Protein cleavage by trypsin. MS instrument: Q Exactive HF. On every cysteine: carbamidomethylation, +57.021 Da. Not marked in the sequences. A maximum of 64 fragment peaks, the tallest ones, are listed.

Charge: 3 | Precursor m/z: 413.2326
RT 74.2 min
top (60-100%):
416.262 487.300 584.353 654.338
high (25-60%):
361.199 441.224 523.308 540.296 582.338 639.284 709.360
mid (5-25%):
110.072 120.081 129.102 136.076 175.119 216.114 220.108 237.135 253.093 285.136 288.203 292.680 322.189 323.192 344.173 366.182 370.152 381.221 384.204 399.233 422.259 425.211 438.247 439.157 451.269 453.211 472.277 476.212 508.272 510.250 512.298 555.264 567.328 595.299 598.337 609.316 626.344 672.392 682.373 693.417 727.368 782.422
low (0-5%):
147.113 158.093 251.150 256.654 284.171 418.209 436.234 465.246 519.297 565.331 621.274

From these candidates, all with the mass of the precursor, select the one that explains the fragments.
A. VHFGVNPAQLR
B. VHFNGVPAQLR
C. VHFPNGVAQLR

It's A: VHFGVNPAQLR.

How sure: firm, 99%
Peak labels: imm(H) (110.072); imm(F) (120.081); y1-NH3 (158.093); y1 (175.119); b2 (237.135); internal HF (285.136); y2 (288.203); y5++ (292.680); b3 (384.204); y7++ (399.233); y3 (416.262); internal FGVN (418.209); b4 (441.224); y4 (487.300); a5 (512.298); b5 (540.296); y5-NH3 (567.328); y5 (584.353); a6 (626.344); b6 (654.338)